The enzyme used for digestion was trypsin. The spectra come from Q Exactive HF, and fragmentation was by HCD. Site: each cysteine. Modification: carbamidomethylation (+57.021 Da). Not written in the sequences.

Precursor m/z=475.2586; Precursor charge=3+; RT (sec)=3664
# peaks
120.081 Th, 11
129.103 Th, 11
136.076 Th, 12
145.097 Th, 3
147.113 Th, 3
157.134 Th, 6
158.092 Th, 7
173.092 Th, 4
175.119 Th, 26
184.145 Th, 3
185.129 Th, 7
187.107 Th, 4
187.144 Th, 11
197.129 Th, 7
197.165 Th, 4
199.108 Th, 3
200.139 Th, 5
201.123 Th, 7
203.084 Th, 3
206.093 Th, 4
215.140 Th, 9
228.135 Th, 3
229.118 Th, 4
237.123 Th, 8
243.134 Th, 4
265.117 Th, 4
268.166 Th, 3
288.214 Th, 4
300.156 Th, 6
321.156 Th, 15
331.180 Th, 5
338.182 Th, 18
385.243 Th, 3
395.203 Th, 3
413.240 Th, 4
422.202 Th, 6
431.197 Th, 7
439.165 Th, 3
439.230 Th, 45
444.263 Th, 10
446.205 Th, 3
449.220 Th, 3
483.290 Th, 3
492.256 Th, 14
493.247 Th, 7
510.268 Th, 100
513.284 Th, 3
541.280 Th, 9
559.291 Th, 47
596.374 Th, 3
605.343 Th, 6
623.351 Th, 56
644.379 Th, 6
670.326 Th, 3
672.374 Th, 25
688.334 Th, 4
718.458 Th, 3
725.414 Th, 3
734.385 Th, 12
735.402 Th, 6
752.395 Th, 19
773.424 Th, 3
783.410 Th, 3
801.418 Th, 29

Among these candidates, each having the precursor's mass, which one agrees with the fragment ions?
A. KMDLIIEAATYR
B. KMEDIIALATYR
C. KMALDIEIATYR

KMALDIEIATYR, labeled C.

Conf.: 0.99
Matched peaks: imm(Y) at 136.076; int(AT-CO) at 145.097; int(AL-CO) at 157.134; y1-NH3 at 158.092; int(AT) at 173.092; y1 at 175.119; int(AL) at 185.129; int(LD-CO) at 201.123; int(MA) at 203.084; int(IE-CO) at 215.140; int(LD) at 229.118; int(TY-CO) at 237.123; int(IE) at 243.134; int(TY) at 265.117; int(ALD) at 300.156; y2-NH3 at 321.156; b3 at 331.180; y2 at 338.182; int(ALDI) at 413.240; y3-NH3 at 422.202; int(MALD) at 431.197; y3 at 439.230; b4 at 444.263; y4-H2O at 492.256; y4 at 510.268; b5-H2O at 541.280; b5 at 559.291; y5-H2O at 605.343; y5 at 623.351; a6 at 644.379; b6 at 672.374; y6-H2O at 734.385; y6 at 752.395; a7 at 773.424; b7-H2O at 783.410; b7 at 801.418